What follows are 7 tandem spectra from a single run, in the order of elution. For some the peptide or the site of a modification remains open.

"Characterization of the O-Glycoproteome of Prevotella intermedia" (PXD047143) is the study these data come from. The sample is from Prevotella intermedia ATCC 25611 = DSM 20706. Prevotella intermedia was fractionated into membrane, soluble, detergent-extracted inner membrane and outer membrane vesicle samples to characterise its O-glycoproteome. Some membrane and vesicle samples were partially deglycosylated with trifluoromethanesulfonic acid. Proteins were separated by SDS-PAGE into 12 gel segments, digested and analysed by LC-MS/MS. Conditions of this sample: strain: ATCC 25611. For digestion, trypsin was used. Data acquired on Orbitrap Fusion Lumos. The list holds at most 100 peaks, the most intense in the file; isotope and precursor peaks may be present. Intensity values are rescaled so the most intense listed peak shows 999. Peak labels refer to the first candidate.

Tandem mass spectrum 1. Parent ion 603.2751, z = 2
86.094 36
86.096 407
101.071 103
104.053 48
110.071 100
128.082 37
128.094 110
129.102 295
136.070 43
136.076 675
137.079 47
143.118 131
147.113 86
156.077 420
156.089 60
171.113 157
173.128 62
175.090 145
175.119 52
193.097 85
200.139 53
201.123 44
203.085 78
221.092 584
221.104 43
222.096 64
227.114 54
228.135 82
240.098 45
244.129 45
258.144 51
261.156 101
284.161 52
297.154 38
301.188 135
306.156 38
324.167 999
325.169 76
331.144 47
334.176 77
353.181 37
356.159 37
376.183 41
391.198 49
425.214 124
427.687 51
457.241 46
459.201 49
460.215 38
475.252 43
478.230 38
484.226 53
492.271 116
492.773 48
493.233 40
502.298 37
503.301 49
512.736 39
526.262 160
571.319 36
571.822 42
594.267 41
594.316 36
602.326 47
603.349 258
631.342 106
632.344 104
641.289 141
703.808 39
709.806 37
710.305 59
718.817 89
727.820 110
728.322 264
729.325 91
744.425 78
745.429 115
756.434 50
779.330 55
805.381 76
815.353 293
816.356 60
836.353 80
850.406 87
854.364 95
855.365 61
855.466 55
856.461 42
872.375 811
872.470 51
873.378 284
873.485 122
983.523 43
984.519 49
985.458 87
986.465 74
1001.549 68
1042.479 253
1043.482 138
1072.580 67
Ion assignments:
156.077,y1 +H
227.114,y2 +A
324.167,y3 +P
425.214,y4 +T
526.262,y5 +T
641.289,y6 +D
728.322,y7 +S
815.353,y8 +S
872.375,y9 +G
985.458,y10 +L
493.233,y10^2+
1042.479,y11 +G
221.092,b2 +YG
334.176,b3 +L
391.198,b4 +G
478.230,b5 +S
306.156,y3-H2O
710.305,y7-H2O
854.364,y9-H2O
427.687,y9-H2O^2+
484.226,y10-H2O^2+
512.736,y11-H2O^2+
460.215,b5-H2O
193.097,a2
594.267,parent-H2O^2+
143.118,internal GL-CO
171.113,internal GL
228.135,internal GLG
258.144,internal LGS
86.096,imm L/I
110.071,imm H
136.076,imm Y
137.079,imm Y isotope
222.096,b2 isotope
325.169,y3 isotope
729.325,y7 isotope
816.356,y8 isotope
855.365,y9-H2O isotope
873.378,y9 isotope
986.465,y10 isotope
1043.482,y11 isotope
Suggested sequence: YGLGSSDTTPAH (confidence 99%)

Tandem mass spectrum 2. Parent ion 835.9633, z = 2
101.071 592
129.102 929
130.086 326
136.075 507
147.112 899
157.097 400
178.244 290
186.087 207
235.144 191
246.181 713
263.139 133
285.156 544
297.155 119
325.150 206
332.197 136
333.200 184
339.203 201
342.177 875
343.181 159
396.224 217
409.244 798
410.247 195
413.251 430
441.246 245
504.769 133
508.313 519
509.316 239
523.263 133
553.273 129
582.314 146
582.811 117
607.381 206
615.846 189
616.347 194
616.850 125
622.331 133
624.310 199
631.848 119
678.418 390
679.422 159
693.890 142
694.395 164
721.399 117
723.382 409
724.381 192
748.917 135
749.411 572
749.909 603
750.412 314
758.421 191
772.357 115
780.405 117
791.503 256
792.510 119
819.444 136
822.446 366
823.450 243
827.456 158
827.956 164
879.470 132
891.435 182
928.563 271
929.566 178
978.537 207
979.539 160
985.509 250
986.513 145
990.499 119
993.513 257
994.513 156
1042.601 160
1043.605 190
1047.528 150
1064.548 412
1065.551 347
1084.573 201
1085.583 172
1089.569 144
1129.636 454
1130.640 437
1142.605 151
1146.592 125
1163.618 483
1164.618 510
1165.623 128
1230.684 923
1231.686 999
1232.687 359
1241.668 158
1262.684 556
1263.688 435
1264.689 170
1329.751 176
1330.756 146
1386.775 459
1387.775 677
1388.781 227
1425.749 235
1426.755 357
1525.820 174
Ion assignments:
147.112,y1 +K
246.181,y2 +V
409.244,y3 +Y
508.313,y4 +V
607.381,y5 +V
678.418,y6 +A
791.503,y7 +L
928.563,y8 +H
1042.601,y9 +N
1129.636,y10 +S
1230.684,y11 +T
615.846,y11^2+
1329.751,y12 +V
1386.775,y13 +G
693.890,y13^2+
157.097,b2 +GV
285.156,b3 +Q
342.177,b4 +G
441.246,b5 +V
993.513,b10
1064.548,b11 +A
1163.618,b12 +V
582.314,b12^2+
1262.684,b13 +V
631.848,b13^2+
1425.749,b14 +Y
130.086,y1-NH3
748.917,y14-H2O^2+
749.411,y14-NH3^2+
325.150,b4-NH3
1047.528,b11-NH3
1146.592,b12-NH3
129.102,a2
413.251,a5
827.456,parent-NH3^2+
186.087,internal QG
235.144,internal VY-CO
263.139,internal VY
101.071,imm Q
136.075,imm Y
343.181,b4 isotope
410.247,y3 isotope
509.316,y4 isotope
582.811,b12^2+ isotope
616.347,y11^2+ isotope
616.850,y11^2+ 2nd isotope
679.422,y6 isotope
694.395,y13^2+ isotope
749.909,y14-NH3^2+ isotope
750.412,y14-NH3^2+ 2nd isotope
792.510,y7 isotope
827.956,parent-NH3^2+ isotope
929.566,y8 isotope
994.513,b10 isotope
1043.605,y9 isotope
1065.551,b11 isotope
1130.640,y10 isotope
1164.618,b12 isotope
1165.623,b12 2nd isotope
1231.686,y11 isotope
1232.687,y11 2nd isotope
1263.688,b13 isotope
1264.689,b13 2nd isotope
1330.756,y12 isotope
1387.775,y13 isotope
1388.781,y13 2nd isotope
1426.755,b14 isotope
Suggested sequence: GVQGVTSNHLAVVYVK (confidence 75%)

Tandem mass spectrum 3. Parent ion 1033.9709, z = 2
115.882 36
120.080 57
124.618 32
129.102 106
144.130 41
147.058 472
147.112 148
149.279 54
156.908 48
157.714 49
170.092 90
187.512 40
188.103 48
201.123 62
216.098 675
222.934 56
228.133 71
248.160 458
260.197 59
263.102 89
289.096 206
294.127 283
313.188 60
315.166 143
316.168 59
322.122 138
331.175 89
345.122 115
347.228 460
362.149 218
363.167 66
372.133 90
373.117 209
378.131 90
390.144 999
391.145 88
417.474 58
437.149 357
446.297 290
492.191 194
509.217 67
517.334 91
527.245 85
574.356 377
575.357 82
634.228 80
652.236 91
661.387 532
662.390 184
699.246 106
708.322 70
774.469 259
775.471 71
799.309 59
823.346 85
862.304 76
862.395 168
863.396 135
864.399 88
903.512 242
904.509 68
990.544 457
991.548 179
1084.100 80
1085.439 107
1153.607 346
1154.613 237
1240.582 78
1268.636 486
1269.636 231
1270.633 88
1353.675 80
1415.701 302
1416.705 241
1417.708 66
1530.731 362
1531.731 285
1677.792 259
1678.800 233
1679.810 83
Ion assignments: no assignments
Suggested sequence: none found

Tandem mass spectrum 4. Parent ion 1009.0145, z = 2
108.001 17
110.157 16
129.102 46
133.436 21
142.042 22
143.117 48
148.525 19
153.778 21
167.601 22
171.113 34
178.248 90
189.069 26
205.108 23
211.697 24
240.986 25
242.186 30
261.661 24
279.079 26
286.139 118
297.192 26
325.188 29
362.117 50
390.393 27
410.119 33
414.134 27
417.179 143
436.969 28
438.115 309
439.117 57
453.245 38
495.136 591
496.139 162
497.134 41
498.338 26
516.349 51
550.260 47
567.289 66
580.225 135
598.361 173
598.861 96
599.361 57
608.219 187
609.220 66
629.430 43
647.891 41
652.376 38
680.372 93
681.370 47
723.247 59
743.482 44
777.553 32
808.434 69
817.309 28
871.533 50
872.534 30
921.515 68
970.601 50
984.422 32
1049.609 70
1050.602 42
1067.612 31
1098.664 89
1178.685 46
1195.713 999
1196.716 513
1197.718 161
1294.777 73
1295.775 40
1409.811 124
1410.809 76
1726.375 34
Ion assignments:
516.349,y4
629.430,y5 +I
743.482,y6 +N
871.533,y7 +Q
970.601,y8 +V
1098.664,y10 +GA
1195.713,y11 +P
598.361,y11^2+
1294.777,y12 +V
647.891,y12^2+
1409.811,y13 +D
438.115,b3 +C[+39.9949]YM
495.136,b4 +G
608.219,b5 +I
723.247,b6 +D
129.102,y1-H2O
498.338,y4-H2O
1178.685,y11-NH3
279.079,a2
410.119,a3
580.225,a5
143.117,internal GI-CO
171.113,internal GI
189.069,internal MG
242.186,internal LK
286.139,internal GID
325.188,internal VPGA
417.179,internal MGID
453.245,internal PGAVQ
567.289,internal PGAVQN
439.117,b3 isotope
496.139,b4 isotope
598.861,y11^2+ isotope
599.361,y11^2+ 2nd isotope
609.220,b5 isotope
872.534,y7 isotope
1196.716,y11 isotope
1197.718,y11 2nd isotope
1295.775,y12 isotope
1410.809,y13 isotope
Suggested sequence: C[+39.9949]YMGIDVPGAVQNIQLKK (confidence 70%)

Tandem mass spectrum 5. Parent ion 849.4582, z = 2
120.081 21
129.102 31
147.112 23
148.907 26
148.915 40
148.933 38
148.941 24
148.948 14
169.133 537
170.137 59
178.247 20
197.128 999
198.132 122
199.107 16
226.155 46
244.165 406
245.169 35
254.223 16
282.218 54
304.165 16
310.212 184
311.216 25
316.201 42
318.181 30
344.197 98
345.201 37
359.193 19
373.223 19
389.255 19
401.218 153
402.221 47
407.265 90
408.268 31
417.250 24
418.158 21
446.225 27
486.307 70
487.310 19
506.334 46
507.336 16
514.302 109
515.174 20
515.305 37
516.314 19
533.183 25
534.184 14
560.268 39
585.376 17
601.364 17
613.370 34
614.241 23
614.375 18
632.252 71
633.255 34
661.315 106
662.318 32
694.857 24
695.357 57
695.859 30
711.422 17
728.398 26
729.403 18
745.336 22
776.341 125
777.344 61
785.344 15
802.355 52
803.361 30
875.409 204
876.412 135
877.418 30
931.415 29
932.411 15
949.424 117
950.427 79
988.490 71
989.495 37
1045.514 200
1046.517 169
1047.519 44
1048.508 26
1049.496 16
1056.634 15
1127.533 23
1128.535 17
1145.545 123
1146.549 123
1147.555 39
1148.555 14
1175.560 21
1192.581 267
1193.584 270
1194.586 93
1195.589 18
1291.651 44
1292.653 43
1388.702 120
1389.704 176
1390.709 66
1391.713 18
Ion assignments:
147.112,y1 +K
244.165,y2 +P
359.193,y3 +D
446.225,y4 +S
560.268,y5 +N
661.315,y6 +T
776.341,y7 +D
875.409,y8 +V
988.490,y9 +I
1045.514,y10 +G
1192.581,y11 +F
1291.651,y12 +V
1388.702,y13 +P
694.857,y13^2+
197.128,b2 +[+26.0157]-LG
310.212,b3 +I
407.265,b4 +P
506.334,b5 +V
129.102,y1-H2O
226.155,y2-H2O
1175.560,y11-NH3
389.255,b4-H2O
169.133,a2
282.218,a3
304.165,internal VFG
318.181,internal FGI
344.197,internal PVF
401.218,internal PVFG
417.250,internal VFGI
418.158,internal DTNS
514.302,internal PVFGI
613.370,internal PVFGIV
120.081,imm F
170.137,a2 isotope
198.132,b2 isotope
245.169,y2 isotope
311.216,b3 isotope
345.201,internal PVF isotope
402.221,internal PVFG isotope
408.268,b4 isotope
507.336,b5 isotope
515.305,internal PVFGI isotope
614.375,internal PVFGIV isotope
662.318,y6 isotope
777.344,y7 isotope
876.412,y8 isotope
877.418,y8 2nd isotope
989.495,y9 isotope
1046.517,y10 isotope
1047.519,y10 2nd isotope
1193.584,y11 isotope
1194.586,y11 2nd isotope
1195.589,y11 3rd isotope
1292.653,y12 isotope
1389.704,y13 isotope
1390.709,y13 2nd isotope
1391.713,y13 3rd isotope
Suggested sequence: [+26.0157]-LGIPVFGIVDTNSDPK (confidence 85%)

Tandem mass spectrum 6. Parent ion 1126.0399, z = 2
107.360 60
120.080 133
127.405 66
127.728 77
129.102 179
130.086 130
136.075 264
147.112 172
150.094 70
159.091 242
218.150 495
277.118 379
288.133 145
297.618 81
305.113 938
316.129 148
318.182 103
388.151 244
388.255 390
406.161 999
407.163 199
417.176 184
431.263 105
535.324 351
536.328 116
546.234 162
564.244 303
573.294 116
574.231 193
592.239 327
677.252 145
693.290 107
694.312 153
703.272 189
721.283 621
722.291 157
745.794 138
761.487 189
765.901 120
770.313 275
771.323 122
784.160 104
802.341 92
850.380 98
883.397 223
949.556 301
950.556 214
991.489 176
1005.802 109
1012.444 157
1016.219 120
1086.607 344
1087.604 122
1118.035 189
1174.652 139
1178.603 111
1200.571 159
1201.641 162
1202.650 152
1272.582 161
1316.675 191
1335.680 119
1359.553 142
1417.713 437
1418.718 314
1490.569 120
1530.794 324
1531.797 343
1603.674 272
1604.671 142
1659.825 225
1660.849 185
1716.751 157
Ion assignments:
147.112,y1 +K
218.150,y2 +A
388.255,y4 +GI
535.324,y5 +F
761.487,y7 +LI
949.556,y9 +GM
1086.607,y10 +H
1201.641,y11 +D
1316.675,y12 +D
1417.713,y13 +T
1530.794,y14 +L
765.901,y14^2+
1659.825,y15 +E
305.113,b2 +[+26.0157]-YD
406.161,b3 +T
592.239,b4 +W
721.283,b5 +E
1359.553,b11
745.794,b12^2+ +M
1603.674,b13 +L
802.341,b13^2+
1716.751,b14 +I
129.102,y1-H2O
130.086,y1-NH3
388.151,b3-H2O
574.231,b4-H2O
703.272,b5-H2O
277.118,a2
564.244,a4
693.290,a5
288.133,internal TW
316.129,internal WE
318.182,internal IFG
417.176,internal TWE
431.263,internal LIFG
120.080,imm F
136.075,imm Y
159.091,imm W
407.163,b3 isotope
536.328,y5 isotope
722.291,b5 isotope
950.556,y9 isotope
1087.604,y10 isotope
1202.650,y11 isotope
1418.718,y13 isotope
1531.797,y14 isotope
1604.671,b13 isotope
Suggested sequence: [+26.0157]-YDTWELTDDHGMLIFGIAK (confidence 80%)

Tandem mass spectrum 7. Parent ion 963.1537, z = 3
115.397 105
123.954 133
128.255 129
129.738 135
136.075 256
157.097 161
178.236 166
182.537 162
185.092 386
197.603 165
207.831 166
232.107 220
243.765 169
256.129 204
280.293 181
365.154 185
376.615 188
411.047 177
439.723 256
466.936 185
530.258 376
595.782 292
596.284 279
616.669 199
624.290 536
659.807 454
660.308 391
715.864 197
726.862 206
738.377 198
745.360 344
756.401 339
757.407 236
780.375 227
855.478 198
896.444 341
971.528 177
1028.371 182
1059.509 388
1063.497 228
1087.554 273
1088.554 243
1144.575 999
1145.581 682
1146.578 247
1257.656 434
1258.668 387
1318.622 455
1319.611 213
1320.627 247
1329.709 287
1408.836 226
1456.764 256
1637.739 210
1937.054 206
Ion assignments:
756.401,y7
855.478,y8 +V
1087.554,y10 +TM
1144.575,y11 +G
1257.656,y12 +L
1456.764,y15 +GAA
185.092,b2 +SP
256.129,b3 +A
738.377,b9
896.444,b11 +SA
1059.509,b12 +Y
1318.622,b15 +MGA
157.097,a2
136.075,imm Y
757.407,y7 isotope
1088.554,y10 isotope
1145.581,y11 isotope
1146.578,y11 2nd isotope
1258.668,y12 isotope
Suggested sequence: SPAPGGGTISAYMGALGAALGTMVANLSSHK (confidence 80%); or PSAPGGGTISAYMGALGAALGTMVANLSSHK (confidence 10%)
These differ by one swap of neighbours.